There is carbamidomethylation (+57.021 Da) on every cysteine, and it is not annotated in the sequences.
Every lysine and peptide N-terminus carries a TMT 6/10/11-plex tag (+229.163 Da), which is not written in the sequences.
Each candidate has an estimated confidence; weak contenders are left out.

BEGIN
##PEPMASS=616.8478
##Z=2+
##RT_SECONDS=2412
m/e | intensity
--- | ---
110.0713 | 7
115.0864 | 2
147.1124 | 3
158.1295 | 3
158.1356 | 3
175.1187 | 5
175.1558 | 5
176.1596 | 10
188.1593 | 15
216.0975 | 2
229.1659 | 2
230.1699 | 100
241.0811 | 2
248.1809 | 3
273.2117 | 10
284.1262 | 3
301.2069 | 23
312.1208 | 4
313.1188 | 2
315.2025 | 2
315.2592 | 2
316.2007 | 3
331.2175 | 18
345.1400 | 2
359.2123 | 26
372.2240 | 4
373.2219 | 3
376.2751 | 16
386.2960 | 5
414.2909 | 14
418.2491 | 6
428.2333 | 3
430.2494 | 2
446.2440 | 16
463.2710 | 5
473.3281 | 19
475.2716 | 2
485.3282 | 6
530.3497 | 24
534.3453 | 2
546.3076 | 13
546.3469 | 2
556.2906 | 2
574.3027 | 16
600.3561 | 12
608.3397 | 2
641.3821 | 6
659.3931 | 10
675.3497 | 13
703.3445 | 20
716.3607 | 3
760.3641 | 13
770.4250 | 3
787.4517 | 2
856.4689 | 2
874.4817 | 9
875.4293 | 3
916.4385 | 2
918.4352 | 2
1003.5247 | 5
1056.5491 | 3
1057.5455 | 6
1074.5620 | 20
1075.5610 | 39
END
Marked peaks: 230.1699 tag ion, 284.1262 internal EGP, 331.2175 a1, 345.1400 internal SQE, 359.2123 b1, 376.2751 y1, 418.2491 a2, 428.2333 b2-H2O, 446.2440 b2, 473.3281 y2, 530.3497 y3, 546.3076 a3, 556.2906 b3-H2O, 574.3027 b3, 608.3397 parent-NH3++, 641.3821 y4-H2O, 659.3931 y4, 675.3497 a4, 703.3445 b4, 760.3641 b5, 770.4250 y5-NH3, 787.4517 y5, 856.4689 y6-H2O, 874.4817 y6
Sequence: ESQEGPK 0.99
Formula: C47[13C]8H91N11[15N]2O18
Intensity explained: 58%
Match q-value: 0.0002
Protein match: G patch domain-containing protein 8 (GPATCH8, Q9UKJ3)
Neutral mass: 1231.681 Da
Order not shown by the fragments: none

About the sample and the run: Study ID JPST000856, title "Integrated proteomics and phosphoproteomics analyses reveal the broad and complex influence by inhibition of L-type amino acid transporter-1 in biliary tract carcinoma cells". Source organism: Homo sapiens. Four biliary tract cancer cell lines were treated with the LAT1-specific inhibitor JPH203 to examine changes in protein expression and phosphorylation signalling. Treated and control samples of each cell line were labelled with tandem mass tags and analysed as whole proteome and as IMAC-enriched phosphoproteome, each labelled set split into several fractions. Conditions of this sample: strain: KKU-100; material: biliary tract cancer cells; extract: whole proteome. The digest was prepared with trypsin. Instrument = Q Exactive.